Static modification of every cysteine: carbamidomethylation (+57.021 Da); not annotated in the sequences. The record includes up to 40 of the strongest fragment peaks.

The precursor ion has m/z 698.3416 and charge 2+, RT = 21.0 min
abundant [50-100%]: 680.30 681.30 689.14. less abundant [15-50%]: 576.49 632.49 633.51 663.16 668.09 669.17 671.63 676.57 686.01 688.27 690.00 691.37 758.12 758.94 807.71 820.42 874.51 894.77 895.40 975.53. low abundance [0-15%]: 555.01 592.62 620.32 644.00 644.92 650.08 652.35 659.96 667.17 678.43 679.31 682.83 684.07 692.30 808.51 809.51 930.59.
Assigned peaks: 874.51: y8+; 975.53: y9+ +T; 820.42: b8+; 689.14: prec-H2O++
Possible sequences: {"FSDATGQISDLNK": "90%"}
Modified residues: none
Elemental formula: C59H94N16O23
Precursor mass error: +0.6 ppm
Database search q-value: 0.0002
Species: Equus caballus
Order taken from the database: F1-A4, G6-I8, S9-K13

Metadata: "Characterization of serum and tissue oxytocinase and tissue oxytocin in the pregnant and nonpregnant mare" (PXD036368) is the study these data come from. The sample was prepared from Equus caballus. Digestion was done with trypsin. Run on Orbitrap Fusion. Expect fragment mass errors of up to 0.5 m/z.